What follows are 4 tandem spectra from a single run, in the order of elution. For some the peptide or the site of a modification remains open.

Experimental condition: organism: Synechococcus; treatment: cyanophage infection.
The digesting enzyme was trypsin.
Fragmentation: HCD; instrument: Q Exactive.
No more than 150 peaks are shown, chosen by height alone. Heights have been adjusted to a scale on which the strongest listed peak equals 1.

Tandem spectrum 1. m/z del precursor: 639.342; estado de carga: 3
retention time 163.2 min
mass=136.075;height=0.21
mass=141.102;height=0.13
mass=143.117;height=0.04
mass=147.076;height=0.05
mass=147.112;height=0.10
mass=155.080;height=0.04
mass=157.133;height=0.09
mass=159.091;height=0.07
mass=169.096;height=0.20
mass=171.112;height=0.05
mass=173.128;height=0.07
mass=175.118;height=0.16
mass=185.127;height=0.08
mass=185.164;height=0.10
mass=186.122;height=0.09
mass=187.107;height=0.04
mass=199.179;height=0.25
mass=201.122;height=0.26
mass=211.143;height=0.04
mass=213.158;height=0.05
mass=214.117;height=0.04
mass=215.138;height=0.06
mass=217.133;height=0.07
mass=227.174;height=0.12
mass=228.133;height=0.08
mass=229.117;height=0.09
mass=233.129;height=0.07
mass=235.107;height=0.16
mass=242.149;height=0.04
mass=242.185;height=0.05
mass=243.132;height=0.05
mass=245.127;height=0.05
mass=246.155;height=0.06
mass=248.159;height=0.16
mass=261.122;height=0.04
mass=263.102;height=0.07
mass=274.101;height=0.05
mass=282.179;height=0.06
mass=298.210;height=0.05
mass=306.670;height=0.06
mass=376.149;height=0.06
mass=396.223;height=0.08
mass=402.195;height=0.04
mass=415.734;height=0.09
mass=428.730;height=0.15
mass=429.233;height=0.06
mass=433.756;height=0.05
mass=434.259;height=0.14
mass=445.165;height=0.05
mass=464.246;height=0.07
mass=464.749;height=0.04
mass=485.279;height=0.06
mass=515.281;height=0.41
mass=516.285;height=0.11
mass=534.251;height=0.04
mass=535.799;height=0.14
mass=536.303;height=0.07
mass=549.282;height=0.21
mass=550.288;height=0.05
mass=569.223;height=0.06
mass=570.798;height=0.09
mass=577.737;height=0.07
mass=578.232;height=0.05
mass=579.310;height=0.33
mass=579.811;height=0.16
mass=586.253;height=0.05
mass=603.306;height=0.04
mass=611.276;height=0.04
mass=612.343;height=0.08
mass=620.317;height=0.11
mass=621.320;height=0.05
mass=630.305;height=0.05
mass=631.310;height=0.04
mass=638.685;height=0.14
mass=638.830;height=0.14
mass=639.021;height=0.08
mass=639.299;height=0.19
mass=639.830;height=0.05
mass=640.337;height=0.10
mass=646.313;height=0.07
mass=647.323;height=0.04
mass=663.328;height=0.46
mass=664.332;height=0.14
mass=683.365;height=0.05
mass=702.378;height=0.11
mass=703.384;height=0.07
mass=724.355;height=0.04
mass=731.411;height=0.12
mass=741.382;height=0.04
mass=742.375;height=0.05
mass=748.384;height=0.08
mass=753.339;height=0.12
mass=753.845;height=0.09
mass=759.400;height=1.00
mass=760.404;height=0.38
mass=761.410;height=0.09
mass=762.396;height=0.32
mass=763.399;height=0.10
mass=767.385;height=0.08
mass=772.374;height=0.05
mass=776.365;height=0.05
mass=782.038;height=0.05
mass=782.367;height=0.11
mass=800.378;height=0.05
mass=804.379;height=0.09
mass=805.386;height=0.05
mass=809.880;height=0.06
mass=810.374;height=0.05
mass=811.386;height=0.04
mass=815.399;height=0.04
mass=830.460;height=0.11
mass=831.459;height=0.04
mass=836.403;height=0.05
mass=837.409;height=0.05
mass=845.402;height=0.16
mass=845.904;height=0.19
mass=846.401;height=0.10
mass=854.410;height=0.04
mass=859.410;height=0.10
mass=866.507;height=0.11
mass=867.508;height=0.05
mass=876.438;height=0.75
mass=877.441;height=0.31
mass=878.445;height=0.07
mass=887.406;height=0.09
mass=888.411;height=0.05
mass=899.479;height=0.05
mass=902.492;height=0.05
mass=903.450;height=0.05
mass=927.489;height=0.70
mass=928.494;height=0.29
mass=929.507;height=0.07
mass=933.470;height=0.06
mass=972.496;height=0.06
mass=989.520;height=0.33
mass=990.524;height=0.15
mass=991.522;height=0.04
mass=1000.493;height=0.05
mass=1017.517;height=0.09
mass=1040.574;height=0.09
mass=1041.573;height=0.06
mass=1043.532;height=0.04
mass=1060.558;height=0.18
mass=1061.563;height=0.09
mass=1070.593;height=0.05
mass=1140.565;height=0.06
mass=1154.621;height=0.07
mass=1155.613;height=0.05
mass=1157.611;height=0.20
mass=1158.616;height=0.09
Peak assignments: 147.112 is y1 +K; 248.159 is y2 +T; 434.259 is y4 +SV; 549.282 is y5 +D; 663.328 is y6 +N; 762.396 is y7 +V; 876.438 is y8 +N; 989.520 is y9 +I; 1060.558 is y10 +A; 1157.611 is y11 +P; 579.310 is y11^2+; 402.195 is b4; 515.281 is b5 +L; 306.670 is b6^2+ +P; 759.400 is b7 +F; 428.730 is b8^2+ +P; 927.489 is b9 +A; 464.246 is b9^2+; 1040.574 is b10 +I; 1154.621 is b11 +N; 859.410 is y8-NH3; 972.496 is y9-NH3; 1043.532 is y10-NH3; 570.798 is y11-NH3^2+; 741.382 is b7-H2O; 742.375 is b7-NH3; 731.411 is a7; 141.102 is internal PA-CO; 157.133 is internal AI-CO; 169.096 is internal PA; 173.128 is internal VT-CO; 185.127 is internal AI; 186.122 is internal NV-CO; 187.107 is internal SV; 201.122 is internal VT; 211.143 is internal LP; 214.117 is internal NV; 215.138 is internal EL-CO; 217.133 is internal PF-CO; 228.133 is internal IN; 243.132 is internal EL; 245.127 is internal PF; 274.101 is internal SGE; 282.179 is internal PAI; 396.223 is internal PAIN; 429.233 is b8^2+ M+1; 464.749 is b9^2+ M+1; 516.285 is b5 M+1; 550.288 is y5 M+1; 579.811 is y11^2+ M+1; 664.332 is y6 M+1; 760.404 is b7 M+1; 761.410 is b7 M+2; 763.399 is y7 M+1; 877.441 is y8 M+1; 878.445 is y8 M+2; 928.494 is b9 M+1; 990.524 is y9 M+1; 991.522 is y9 M+2; 1041.573 is b10 M+1; 1061.563 is y10 M+1; 1158.616 is y11 M+1
Best hit: KSGELPFPAINVNDSVTK (99%)
Formula: C85H138N22O28
Cleavages seen: 13 of 17

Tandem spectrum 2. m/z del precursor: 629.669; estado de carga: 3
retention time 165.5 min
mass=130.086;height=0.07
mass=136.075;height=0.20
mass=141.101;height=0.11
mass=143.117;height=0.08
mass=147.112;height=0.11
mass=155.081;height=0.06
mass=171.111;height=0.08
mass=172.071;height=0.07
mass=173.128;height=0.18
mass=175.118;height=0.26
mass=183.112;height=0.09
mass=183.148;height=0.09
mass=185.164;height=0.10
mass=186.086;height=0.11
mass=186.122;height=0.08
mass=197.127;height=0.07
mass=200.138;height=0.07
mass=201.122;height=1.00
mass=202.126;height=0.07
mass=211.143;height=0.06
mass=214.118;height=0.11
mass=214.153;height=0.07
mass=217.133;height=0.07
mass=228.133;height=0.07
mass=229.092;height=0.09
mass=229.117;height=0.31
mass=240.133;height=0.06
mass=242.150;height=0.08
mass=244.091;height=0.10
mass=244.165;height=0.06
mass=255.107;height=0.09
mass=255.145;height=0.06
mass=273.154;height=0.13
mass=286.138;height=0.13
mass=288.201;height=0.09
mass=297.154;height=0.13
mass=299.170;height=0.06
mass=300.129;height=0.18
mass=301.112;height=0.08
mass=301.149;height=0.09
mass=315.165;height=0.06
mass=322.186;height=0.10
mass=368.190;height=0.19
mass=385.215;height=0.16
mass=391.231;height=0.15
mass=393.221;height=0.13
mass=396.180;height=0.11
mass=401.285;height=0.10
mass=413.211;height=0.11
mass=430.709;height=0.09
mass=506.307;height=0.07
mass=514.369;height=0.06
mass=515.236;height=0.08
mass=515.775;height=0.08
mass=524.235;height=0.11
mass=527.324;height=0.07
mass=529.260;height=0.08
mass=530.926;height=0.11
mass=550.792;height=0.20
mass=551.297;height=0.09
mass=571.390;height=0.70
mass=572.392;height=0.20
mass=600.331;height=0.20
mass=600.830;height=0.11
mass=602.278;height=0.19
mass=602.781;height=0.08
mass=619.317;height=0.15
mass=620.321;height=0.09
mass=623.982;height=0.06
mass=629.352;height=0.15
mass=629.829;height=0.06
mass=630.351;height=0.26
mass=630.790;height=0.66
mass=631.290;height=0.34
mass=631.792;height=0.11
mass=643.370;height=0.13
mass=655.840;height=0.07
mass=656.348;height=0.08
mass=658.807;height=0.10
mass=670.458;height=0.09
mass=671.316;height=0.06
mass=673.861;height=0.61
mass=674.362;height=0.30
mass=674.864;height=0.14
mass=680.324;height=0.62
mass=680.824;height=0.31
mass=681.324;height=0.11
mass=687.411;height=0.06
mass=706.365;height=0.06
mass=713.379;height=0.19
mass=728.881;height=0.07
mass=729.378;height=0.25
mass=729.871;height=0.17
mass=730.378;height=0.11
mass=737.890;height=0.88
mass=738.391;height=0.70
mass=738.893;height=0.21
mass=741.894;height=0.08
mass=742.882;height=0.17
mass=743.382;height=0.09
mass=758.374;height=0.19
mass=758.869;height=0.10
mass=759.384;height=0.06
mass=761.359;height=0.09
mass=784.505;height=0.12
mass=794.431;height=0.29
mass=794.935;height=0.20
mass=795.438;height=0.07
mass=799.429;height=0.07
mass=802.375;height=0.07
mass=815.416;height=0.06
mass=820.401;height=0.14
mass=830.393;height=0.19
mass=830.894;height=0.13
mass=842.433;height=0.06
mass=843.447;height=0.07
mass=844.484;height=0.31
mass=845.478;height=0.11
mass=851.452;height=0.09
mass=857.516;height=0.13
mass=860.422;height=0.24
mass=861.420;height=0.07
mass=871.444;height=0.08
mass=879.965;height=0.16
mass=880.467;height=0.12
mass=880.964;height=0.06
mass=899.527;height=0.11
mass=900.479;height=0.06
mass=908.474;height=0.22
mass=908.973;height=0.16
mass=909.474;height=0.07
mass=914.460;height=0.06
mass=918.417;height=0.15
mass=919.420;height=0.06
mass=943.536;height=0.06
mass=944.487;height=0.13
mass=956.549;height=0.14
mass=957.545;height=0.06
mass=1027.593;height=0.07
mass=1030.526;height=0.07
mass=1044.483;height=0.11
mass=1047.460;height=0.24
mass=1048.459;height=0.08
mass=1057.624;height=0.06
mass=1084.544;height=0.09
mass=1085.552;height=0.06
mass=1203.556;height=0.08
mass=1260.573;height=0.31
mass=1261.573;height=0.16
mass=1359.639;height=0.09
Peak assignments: 175.118 is y1 +R; 288.201 is y2 +L; 401.285 is y3 +L; 514.369 is y4 +L; 571.390 is y5 +G; 670.458 is y6 +V; 784.505 is y7 +N; 899.527 is y8 +D; 956.549 is y9 +G; 1027.593 is y10 +A; 851.452 is y16^2+; 527.324 is b4; 656.348 is b5 +E; 713.379 is b6 +G; 860.422 is b7 +M(ox); 430.709 is b7^2+; 658.807 is b12^2+; 842.433 is y16-H2O^2+; 141.101 is b2-H2O^2+; 572.392 is y5 M+1; 861.420 is b7 M+1; 957.545 is y9 M+1
Best hit: K(cam)LLDEGM(ox)AGDNVGLLLR (60%) / (cam)-KLLDEGM(ox)AGDNVGLLLR (25%)
The site of the modification is ambiguous.

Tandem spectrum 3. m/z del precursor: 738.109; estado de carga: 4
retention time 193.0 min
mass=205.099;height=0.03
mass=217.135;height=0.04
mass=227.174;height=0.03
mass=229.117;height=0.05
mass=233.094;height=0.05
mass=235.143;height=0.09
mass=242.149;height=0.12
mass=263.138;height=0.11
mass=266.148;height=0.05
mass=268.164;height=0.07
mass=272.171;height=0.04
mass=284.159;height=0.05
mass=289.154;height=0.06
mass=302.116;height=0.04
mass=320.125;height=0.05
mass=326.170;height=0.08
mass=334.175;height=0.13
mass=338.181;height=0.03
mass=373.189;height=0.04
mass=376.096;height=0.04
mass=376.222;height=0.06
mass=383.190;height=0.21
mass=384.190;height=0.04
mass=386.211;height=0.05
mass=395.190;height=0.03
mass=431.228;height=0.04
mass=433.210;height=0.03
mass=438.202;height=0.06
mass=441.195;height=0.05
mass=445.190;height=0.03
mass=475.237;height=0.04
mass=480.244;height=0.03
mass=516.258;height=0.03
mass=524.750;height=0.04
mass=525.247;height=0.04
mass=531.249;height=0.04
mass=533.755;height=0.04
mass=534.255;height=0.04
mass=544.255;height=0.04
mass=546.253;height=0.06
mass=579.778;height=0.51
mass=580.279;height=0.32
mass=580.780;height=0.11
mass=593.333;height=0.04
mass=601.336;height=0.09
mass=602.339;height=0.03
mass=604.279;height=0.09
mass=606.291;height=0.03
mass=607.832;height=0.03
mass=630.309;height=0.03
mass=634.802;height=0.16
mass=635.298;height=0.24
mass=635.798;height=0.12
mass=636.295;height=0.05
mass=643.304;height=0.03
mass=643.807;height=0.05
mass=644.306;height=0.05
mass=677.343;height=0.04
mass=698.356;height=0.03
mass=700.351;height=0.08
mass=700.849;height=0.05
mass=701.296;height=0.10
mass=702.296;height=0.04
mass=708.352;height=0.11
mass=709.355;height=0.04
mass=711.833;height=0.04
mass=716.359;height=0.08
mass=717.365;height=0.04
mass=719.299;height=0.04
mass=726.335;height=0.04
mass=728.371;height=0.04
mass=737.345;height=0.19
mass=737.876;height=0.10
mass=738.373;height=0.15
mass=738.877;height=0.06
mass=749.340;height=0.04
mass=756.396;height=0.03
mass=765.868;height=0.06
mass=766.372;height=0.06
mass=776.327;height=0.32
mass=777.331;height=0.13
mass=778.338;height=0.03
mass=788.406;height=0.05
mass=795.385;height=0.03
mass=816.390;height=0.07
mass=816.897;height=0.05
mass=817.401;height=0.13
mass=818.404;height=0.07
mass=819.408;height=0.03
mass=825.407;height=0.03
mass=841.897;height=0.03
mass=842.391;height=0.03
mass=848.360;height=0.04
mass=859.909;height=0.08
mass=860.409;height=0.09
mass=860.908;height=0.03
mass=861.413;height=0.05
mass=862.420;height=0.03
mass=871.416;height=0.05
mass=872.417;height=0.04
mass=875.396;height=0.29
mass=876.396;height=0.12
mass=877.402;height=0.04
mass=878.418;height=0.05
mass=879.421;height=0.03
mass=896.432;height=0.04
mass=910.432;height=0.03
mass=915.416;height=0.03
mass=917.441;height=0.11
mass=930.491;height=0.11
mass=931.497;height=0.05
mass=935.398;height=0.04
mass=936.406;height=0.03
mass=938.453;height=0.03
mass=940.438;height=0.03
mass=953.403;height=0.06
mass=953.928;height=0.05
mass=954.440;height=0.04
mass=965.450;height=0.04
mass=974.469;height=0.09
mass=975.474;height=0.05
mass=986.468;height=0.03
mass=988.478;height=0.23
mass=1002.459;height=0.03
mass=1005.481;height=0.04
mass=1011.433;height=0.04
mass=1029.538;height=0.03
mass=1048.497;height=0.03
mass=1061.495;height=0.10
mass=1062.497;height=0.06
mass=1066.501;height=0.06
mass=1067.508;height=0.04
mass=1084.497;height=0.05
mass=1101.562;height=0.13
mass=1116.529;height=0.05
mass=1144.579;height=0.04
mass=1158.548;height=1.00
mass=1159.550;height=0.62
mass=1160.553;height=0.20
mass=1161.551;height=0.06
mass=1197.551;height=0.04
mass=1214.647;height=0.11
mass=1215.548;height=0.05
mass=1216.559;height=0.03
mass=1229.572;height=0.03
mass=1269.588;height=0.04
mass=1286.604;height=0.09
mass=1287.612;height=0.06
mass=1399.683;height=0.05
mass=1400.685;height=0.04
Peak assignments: 338.181 is y2 +YR; 475.237 is y3 +H; 604.279 is y4 +E; 719.299 is y5 +D; 776.327 is y6 +G; 875.396 is y7 +V; 438.202 is y7^2+; 974.469 is y8 +V; 1061.495 is y9 +S; 531.249 is y9^2+; 1158.548 is y10 +P; 579.778 is y10^2+; 1286.604 is y11 +Q; 643.807 is y11^2+; 1399.683 is y12 +L; 700.351 is y12^2+; 765.868 is y13^2+ +M; 816.390 is y14^2+ +T; 859.909 is y15^2+ +S; 910.432 is y16^2+ +T; 1116.529 is y20^2+; 334.175 is b3 +GIY; 431.228 is b4 +P; 601.336 is b6 +AV; 716.359 is b7 +D; 701.296 is y5-H2O; 1269.588 is y11-NH3; 634.802 is y11-H2O^2+; 635.298 is y11-NH3^2+; 1002.459 is y18-H2O^2+; 205.099 is internal TM-CO; 229.117 is internal LD; 233.094 is internal TM; 242.149 is internal LQ; 266.148 is internal PSV-H2O; 268.164 is internal PAV; 284.159 is internal PSV; 302.116 is internal STM-H2O; 320.125 is internal STM; 326.170 is internal DPL; 373.189 is internal MLQ; 383.190 is internal PAVD; 433.210 is internal STML; 441.195 is internal DPLD; 480.244 is internal PAVDP; 384.190 is internal PAVD M+1; 580.279 is y10^2+ M+1; 580.780 is y10^2+ M+2; 602.339 is b6 M+1; 635.798 is y11-NH3^2+ M+1; 636.295 is y11-NH3^2+ M+2; 644.306 is y11^2+ M+1; 700.849 is y12^2+ M+1; 702.296 is y5-H2O M+1; 717.365 is b7 M+1; 766.372 is y13^2+ M+1; 777.331 is y6 M+1; 778.338 is y6 M+2; 816.897 is y14^2+ M+1; 817.401 is y14^2+ M+2; 860.409 is y15^2+ M+1; 860.908 is y15^2+ M+2; 861.413 is y15^2+ M+3; 876.396 is y7 M+1; 877.402 is y7 M+2; 975.474 is y8 M+1; 1062.497 is y9 M+1; 1159.550 is y10 M+1; 1160.553 is y10 M+2; 1161.551 is y10 M+3; 1287.612 is y11 M+1; 1400.685 is y12 M+1
Best hit: GIYPAVDPLDSTSTMLQPSVVGDEHYR at M+2 (99%)
Formula: C129H199N33O44S
Cleavages seen: 19 of 26

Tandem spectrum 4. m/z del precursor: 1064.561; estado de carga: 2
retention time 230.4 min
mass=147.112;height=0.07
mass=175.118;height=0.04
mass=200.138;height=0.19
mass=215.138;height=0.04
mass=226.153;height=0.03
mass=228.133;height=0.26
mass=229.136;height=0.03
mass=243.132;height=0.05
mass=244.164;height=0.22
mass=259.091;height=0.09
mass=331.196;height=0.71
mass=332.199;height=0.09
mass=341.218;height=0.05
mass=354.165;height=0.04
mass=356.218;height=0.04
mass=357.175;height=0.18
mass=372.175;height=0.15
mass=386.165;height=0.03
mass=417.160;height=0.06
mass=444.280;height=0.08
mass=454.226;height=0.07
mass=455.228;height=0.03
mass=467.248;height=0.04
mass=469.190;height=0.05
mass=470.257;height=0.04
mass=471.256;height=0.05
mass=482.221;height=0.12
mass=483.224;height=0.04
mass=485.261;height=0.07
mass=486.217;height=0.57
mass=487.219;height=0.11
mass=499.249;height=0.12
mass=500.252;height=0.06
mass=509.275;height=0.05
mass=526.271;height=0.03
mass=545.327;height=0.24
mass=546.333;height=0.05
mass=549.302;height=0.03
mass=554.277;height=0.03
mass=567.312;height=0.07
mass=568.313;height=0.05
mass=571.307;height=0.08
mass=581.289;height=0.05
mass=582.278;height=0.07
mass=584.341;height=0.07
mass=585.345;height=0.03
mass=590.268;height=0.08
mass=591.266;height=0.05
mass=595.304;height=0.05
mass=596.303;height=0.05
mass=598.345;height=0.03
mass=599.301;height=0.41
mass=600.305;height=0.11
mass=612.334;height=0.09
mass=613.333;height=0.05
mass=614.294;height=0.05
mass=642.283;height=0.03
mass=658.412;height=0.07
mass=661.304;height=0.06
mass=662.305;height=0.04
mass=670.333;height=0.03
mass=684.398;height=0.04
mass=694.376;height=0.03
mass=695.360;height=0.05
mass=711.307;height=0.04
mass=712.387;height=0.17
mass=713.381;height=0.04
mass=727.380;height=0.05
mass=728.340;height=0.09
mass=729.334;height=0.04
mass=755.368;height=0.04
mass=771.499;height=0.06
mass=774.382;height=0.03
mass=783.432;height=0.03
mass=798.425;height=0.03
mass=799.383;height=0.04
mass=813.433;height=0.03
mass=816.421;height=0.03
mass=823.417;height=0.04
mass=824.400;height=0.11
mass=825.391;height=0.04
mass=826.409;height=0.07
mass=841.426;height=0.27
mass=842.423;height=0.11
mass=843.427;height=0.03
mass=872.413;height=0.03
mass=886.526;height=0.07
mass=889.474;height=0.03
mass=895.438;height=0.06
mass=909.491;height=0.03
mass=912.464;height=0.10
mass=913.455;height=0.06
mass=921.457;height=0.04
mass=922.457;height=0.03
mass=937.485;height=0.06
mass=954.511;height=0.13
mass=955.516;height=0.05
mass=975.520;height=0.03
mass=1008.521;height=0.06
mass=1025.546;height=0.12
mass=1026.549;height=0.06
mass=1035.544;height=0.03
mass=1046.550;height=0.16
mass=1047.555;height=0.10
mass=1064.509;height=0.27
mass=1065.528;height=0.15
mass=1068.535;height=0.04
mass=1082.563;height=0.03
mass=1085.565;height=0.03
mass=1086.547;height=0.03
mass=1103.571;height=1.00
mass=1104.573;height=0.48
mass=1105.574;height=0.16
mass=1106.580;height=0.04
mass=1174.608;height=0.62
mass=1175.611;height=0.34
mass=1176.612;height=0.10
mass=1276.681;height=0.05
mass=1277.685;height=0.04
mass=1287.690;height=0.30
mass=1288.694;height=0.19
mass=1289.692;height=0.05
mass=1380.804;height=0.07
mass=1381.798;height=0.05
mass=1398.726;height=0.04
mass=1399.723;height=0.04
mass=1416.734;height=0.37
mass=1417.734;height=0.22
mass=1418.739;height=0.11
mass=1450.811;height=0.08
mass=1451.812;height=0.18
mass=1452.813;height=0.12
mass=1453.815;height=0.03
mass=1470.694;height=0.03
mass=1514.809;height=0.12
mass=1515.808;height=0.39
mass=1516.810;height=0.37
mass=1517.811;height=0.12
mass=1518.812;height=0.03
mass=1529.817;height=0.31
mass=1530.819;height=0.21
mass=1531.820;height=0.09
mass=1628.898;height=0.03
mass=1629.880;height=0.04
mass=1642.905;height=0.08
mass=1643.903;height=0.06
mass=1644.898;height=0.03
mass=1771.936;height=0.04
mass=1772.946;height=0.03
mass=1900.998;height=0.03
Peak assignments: no assignments
Best hit: no peptide assigned